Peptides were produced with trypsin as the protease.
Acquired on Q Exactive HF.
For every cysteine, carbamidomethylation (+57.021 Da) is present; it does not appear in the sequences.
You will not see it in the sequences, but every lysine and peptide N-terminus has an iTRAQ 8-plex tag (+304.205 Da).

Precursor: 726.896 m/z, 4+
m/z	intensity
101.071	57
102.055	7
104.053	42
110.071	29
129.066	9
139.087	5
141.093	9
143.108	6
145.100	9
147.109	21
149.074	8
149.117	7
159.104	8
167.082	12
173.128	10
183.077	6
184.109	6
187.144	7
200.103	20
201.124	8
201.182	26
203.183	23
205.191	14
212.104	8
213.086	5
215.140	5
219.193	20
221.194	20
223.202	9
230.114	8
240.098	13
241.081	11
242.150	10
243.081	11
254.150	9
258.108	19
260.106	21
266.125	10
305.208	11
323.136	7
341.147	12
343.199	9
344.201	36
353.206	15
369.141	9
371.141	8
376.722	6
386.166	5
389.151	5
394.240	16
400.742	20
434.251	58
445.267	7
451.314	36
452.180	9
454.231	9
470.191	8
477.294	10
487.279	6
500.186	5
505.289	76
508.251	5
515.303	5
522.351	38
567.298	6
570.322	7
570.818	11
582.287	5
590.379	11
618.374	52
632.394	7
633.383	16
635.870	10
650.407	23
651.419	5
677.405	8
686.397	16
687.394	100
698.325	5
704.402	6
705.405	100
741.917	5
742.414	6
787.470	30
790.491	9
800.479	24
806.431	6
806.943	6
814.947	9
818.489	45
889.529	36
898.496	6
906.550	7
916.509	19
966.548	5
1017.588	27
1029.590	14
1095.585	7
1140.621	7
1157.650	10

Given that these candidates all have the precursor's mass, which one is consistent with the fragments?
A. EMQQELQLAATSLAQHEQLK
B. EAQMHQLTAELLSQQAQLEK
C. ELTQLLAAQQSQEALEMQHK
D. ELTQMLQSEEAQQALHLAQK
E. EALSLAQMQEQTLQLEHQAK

(E)
Matches (b and y ions) = 4 for A, 3 for B, 3 for C, 3 for D and 19 for E.

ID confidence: 0.99
Annotated peaks: 451.314 is y1, 522.351 is y2, 650.407 is y3, 787.470 is y4, 394.240 is y4++, 916.509 is y5, 1029.590 is y6, 515.303 is y6++, 1157.650 is y7, 635.870 is y8++, 686.397 is y9++, 814.947 is y11++, 434.251 is b1, 505.289 is b2, 618.374 is b3, 705.405 is b4, 818.489 is b5, 889.529 is b6, 1017.588 is b7, 633.383 is y3-NH3, 898.496 is y5-H2O, 1140.621 is y7-NH3, 570.322 is y7-H2O++, 570.818 is y7-NH3++, 741.917 is y10-NH3++, 806.431 is y11-NH3++, 487.279 is b2-H2O, 687.394 is b4-H2O, 800.479 is b5-H2O, 477.294 is a2, 590.379 is a3, 677.405 is a4, 790.491 is a5, 173.128 is int LS-CO, 187.144 is int TL-CO, 200.103 is int AQ, 201.124 is int LS, 212.104 is int QT-H2O, 215.140 is int TL, 230.114 is int QT, 240.098 is int QE-H2O, 242.150 is int LQ, 258.108 is int QE, 260.106 is int QM, 266.125 is int HQ, 386.166 is int QEQ, 508.251 is int QLEH, 101.071 is Imm-Q, 102.055 is Imm-E, 104.053 is Imm-M, 110.071 is Imm-H, 742.414 is y10-NH3++ isotope